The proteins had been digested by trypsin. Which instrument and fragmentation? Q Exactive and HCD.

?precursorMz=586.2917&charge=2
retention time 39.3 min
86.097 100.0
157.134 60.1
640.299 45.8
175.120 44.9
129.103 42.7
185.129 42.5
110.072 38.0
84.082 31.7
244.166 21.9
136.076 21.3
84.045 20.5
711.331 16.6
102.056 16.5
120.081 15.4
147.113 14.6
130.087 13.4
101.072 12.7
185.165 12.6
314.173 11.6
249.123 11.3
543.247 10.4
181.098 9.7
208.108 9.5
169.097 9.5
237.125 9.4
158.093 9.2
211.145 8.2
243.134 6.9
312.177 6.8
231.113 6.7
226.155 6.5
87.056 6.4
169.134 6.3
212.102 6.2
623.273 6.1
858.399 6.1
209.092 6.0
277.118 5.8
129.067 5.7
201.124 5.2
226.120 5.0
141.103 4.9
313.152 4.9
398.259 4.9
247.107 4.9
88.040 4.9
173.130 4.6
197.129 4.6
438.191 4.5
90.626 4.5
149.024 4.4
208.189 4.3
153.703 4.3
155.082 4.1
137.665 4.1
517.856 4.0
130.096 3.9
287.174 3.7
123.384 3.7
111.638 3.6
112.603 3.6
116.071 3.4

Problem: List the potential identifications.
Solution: ALEFAPAC[+57.0215]HR
Conf.: near certain, 99%

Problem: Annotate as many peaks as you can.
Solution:
- 84.045: Imm-E-18
- 86.097: Imm-L/I
- 102.056: Imm-E
- 110.072: Imm-H
- 120.081: Imm-F
- 141.103: internal AP-28
- 157.134: a_2
- 158.093: y_1-17
- 169.097: internal AP
- 175.120: y_1
- 185.129: b_2
- 243.134: internal LE
- 249.123: internal EF-28
- 277.118: internal EF
- 312.177: y_2
- 314.173: b_3
- 543.247: y_4
- 623.273: y_5-17
- 640.299: y_5
- 711.331: y_6
- 858.399: y_7

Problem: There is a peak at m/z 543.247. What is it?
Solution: The peak at m/z 543.247 is y_4: the last 4 residues (ACHR), charge 1+.

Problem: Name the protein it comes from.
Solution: DnaJ homolog subfamily C member 7 (DNAJC7, Q99615), residues 168 to 177.